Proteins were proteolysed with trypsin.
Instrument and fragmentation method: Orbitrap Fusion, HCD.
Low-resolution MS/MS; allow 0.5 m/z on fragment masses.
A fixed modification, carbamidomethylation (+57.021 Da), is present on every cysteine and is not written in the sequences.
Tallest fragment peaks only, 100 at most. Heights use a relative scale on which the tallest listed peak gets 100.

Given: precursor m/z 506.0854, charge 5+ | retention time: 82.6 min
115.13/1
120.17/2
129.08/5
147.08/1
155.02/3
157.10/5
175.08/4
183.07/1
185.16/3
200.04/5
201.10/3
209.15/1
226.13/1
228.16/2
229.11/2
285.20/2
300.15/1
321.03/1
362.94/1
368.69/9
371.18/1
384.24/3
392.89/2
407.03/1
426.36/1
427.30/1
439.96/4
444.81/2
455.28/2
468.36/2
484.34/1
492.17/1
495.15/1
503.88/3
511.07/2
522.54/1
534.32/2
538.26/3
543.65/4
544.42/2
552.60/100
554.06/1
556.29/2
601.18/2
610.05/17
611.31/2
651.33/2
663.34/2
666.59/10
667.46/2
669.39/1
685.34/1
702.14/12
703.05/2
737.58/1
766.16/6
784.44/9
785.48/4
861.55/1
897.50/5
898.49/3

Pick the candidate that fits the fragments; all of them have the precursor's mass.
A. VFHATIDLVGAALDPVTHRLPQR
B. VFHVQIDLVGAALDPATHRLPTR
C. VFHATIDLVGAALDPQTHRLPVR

(C)

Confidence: 99%
Identified fragments:
175.08 → y1
439.96 → y7++
503.88 → y8++
552.60 → y9++
610.05 → y10++
666.59 → y11++
702.14 → y12++
766.16 → y14++
384.24 → b3
556.29 → b5
784.44 → b7
897.50 → b8
157.10 → y1-H2O
229.11 → b2-H2O
538.26 → b5-H2O
785.48 → b7 isotope
898.49 → b8 isotope